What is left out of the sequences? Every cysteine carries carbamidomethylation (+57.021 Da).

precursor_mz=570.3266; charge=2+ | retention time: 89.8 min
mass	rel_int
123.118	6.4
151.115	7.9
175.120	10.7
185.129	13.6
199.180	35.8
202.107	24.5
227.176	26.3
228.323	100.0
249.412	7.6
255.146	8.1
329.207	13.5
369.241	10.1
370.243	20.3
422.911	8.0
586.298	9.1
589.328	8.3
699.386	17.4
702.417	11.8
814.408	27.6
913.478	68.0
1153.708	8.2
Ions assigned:
y1 +R 175.120
y4 +FTY 586.298
y5 +L 699.386
y6 +D 814.408
y7 +V 913.478
b2 +LL 227.176
a2 199.180
Best match: LLVDLFTYR (0.99)
PTMs: none | Molecular formula: C55H86N12O14 | Calculated mass: 1138.6386 Da | Mass error: +0.0 ppm | Matched intensity: 44% | Protein: Adenine phosphoribosyltransferase (apt, A0AAX2J6X7) | Neutral mass: 1138.639 Da | Residues whose order the peaks leave open: F6-Y8

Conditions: Sample source (organism): Kingella kingae PYKK081. Sample conditions: strain: KK03; genotype: wild type; material: purified type IV pili; medium: chocolate agar. Peptides were generated by digestion with trypsin. The peptides were measured on Orbitrap Exploris 480.